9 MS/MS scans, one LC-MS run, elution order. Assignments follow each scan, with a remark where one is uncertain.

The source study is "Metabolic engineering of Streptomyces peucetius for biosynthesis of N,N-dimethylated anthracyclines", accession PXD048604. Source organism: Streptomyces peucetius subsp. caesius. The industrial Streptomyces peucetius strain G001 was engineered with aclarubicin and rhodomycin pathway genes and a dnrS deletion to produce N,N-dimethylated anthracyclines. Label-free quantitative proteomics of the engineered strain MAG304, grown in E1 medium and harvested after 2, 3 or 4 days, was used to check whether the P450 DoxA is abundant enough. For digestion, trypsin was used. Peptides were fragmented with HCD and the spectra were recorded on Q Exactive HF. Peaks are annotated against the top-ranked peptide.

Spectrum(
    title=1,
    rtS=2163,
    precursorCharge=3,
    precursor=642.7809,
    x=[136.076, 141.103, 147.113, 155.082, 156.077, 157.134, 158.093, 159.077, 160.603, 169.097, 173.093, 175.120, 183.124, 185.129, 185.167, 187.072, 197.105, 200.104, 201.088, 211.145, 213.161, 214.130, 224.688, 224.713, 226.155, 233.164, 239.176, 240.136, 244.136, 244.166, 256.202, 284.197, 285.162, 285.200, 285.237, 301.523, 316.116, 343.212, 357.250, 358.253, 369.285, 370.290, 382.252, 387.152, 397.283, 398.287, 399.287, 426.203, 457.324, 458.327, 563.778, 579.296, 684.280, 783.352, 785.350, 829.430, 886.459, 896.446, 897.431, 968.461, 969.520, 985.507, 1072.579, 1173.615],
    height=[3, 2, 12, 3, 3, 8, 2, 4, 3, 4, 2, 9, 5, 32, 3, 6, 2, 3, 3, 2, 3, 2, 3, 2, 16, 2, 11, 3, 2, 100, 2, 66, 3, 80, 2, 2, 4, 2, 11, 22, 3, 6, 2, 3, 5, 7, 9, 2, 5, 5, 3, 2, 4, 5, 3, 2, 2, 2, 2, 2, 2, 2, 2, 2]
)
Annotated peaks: no assignments
Interpretation: unknown
Measured neutral mass: 1925.321 Da

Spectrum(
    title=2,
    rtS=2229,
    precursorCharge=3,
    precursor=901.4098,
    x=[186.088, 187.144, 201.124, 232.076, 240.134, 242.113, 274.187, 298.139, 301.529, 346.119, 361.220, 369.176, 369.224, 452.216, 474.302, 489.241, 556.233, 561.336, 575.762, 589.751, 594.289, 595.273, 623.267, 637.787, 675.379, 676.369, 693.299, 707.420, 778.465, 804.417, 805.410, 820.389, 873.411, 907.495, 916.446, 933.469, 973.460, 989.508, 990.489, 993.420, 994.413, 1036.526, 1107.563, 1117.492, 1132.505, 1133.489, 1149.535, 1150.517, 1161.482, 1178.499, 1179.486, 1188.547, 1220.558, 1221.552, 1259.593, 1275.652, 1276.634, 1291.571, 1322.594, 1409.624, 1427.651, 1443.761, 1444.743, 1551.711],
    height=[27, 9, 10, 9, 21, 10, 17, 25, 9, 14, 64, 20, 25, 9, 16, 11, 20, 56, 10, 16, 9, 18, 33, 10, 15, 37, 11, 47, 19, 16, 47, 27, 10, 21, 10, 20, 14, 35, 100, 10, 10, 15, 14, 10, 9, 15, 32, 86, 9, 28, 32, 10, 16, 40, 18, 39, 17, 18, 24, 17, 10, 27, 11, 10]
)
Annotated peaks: no assignments
Interpretation: unidentified
Measured neutral mass: 2701.208 Da
Some peaks fit a peptide that may have been co-isolated: NANWHPENTDLSTAC(cam)GQENSISVR/3 at m/z 900.74, with b2 186.088, y2 274.187, y3 361.220, y4 474.302, y5 561.336, b5 623.267, y6 675.379, y7 804.417, y10 1149.535, b10 1179.486

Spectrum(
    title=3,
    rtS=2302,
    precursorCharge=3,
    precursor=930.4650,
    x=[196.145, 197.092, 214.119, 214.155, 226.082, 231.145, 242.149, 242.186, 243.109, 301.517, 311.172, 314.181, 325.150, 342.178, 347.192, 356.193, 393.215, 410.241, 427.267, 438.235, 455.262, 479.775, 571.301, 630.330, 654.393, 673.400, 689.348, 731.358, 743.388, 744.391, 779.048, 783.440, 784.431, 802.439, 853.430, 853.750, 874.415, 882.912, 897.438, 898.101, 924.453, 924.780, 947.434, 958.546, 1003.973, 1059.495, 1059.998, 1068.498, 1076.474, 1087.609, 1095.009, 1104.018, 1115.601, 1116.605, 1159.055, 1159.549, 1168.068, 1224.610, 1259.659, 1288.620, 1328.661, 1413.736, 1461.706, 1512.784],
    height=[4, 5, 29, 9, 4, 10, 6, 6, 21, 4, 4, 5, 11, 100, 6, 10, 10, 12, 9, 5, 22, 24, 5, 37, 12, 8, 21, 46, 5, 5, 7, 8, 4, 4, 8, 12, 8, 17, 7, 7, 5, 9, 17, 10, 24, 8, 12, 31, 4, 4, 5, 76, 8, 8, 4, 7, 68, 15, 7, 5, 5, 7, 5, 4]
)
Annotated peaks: no assignments
Interpretation: not identified
Measured neutral mass: 2788.373 Da

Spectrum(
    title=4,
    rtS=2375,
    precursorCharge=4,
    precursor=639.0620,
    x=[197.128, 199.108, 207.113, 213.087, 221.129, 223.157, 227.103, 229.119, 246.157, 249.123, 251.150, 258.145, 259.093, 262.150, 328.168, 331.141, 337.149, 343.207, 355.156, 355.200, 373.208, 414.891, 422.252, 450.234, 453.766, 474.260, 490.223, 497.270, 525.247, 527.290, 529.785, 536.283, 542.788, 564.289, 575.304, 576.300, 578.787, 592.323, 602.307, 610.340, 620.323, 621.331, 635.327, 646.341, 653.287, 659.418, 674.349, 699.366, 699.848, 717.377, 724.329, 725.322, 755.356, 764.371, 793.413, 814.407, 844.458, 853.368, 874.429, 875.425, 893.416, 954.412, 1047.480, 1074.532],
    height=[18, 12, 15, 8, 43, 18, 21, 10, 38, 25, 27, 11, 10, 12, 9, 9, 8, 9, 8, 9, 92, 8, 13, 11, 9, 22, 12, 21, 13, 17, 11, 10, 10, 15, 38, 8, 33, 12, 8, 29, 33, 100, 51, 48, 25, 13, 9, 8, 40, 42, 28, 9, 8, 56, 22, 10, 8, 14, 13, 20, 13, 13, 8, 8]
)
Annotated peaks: no assignments
Interpretation: none found
Measured neutral mass: 2552.219 Da

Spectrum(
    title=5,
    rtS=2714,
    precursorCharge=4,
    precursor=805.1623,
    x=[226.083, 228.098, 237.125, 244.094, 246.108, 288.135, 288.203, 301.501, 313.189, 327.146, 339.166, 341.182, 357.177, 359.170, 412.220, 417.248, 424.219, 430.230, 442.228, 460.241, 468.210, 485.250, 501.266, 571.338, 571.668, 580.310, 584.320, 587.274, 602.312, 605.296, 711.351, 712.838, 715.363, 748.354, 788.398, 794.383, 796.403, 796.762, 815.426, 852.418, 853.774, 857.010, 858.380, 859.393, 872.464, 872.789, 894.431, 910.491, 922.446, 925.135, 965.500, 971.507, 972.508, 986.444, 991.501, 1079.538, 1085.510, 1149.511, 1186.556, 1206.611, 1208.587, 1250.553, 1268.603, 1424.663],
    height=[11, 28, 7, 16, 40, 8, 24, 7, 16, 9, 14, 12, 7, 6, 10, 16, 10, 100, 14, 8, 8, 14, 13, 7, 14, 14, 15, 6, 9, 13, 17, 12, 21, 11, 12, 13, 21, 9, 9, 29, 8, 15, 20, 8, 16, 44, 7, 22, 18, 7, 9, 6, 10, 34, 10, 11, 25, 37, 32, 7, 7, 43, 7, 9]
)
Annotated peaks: no assignments
Interpretation: no peptide assigned
Measured neutral mass: 3216.620 Da
Some peaks fit a peptide that may have been co-isolated: SGTLTYQMM(ox)YELR/2 at m/z 804.88, with b3 246.108, y2 288.203, y3 417.248, b5 460.241, y4 580.310, y6 858.380, y7 986.444, y8 1149.511, y9 1250.553

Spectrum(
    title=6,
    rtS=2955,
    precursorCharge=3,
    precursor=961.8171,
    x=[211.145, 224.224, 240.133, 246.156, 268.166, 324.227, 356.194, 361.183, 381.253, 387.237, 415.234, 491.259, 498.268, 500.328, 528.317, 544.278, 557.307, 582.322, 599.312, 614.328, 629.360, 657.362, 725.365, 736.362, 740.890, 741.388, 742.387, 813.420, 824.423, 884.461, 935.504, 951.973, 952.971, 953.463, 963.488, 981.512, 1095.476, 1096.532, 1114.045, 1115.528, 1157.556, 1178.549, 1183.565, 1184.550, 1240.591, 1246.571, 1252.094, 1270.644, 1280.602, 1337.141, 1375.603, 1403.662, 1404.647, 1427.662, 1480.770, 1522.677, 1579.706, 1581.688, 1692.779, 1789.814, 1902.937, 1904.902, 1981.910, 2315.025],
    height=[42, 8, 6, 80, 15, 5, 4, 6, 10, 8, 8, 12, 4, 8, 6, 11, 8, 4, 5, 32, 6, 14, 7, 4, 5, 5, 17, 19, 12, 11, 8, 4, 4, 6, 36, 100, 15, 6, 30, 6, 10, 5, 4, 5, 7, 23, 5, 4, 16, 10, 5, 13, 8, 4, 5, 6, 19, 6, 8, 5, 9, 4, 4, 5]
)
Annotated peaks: no assignments
Interpretation: none found
Measured neutral mass: 2882.429 Da

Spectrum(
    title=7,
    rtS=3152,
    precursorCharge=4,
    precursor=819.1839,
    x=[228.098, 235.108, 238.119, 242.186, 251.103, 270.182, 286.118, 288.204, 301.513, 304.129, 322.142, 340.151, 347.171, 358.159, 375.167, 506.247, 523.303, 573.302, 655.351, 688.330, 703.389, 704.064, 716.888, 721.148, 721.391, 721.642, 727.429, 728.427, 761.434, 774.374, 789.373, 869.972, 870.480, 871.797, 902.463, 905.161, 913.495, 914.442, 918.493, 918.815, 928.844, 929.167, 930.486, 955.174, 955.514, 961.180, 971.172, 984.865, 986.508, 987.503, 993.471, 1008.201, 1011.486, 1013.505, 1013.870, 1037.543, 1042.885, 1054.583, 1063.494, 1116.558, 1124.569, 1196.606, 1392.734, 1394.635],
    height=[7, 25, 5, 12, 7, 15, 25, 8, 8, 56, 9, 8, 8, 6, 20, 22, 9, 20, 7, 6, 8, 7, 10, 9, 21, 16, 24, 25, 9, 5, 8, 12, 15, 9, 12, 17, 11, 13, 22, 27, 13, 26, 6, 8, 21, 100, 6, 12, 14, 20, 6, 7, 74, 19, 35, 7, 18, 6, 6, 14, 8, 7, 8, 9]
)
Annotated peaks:
ion	m/z
b2	235.108
b3-H2O	304.129
b3	322.142
internal-ELD-H2O	340.151
internal-ELD	358.159
b4-H2O	375.167
y19³⁺	703.389
y14²⁺	761.434
y24³⁺	905.161
y25³⁺	928.844
y26³⁺	961.180
y27³⁺	984.865
b19-H2O²⁺	1011.486
y28³⁺	1013.870
y29³⁺	1042.885
y19²⁺	1054.583
y25²⁺	1392.734
Interpretation: FSSAPATFELDTSRLEISSRPRPWPAVAGK (90%)
Monoisotopic mass: 3272.6942 Da
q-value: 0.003
Measured neutral mass: 3272.706 Da

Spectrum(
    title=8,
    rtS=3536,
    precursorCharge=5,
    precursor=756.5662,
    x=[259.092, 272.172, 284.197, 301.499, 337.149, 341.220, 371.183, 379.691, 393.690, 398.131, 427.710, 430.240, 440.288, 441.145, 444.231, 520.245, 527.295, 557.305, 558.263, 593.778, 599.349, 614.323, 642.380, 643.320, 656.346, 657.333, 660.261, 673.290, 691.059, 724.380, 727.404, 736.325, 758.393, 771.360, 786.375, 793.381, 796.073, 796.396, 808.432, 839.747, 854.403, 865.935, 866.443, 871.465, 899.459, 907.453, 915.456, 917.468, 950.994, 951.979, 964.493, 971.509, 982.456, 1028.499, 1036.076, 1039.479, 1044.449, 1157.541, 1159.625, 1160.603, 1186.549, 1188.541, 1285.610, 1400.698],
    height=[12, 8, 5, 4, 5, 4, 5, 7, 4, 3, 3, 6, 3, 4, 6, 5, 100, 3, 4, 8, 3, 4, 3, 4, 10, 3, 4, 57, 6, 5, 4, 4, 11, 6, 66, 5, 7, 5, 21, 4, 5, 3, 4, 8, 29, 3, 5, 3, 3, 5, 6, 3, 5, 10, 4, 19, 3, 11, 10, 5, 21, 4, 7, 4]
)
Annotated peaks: no assignments
Interpretation: unassigned
Measured neutral mass: 3777.795 Da

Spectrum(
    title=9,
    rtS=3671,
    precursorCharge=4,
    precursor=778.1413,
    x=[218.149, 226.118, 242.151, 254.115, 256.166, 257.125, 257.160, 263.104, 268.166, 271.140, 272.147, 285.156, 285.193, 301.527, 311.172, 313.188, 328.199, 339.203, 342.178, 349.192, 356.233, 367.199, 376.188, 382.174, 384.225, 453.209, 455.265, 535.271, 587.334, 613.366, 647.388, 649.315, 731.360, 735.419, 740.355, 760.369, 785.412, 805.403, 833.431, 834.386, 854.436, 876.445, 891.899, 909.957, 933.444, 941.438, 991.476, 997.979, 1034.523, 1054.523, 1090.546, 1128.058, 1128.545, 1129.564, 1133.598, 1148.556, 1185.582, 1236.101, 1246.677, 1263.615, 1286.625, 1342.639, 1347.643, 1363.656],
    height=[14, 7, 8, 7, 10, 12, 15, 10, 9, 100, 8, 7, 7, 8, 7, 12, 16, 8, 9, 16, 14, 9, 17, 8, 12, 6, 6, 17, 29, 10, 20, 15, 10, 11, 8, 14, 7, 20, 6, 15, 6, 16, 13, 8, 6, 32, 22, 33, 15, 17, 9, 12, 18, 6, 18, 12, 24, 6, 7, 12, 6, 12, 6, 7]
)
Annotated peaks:
ion	m/z
y2	218.149
internal-LAG	242.151
b3-NH3	254.115
internal-ALA	256.166
internal-AGAG	257.125
internal-DF	263.104
b3	271.140
internal-GAGV	285.156
internal-QAL	313.188
y3	349.192
a4	356.233
b4-NH3	367.199
internal-DFL	376.188
b4	384.225
b5	455.265
y4	535.271
y5	649.315
y13²⁺	740.355
y7	833.431
y15²⁺	834.386
b10	854.436
y16²⁺	891.899
y17²⁺	941.438
y18²⁺	997.979
y9	1034.523
y19²⁺	1054.523
y20²⁺	1128.058
b23-H2O²⁺	1129.564
y10	1148.556
y21²⁺	1185.582
y23²⁺	1263.615
y12	1342.639
Interpretation: AQALAGAGVDFLIVDTSHGHNSNALNWMAK picked at isotope +1 (90%)
Monoisotopic mass: 3107.5247 Da
Measured neutral mass: 3108.536 Da (M+1 peak)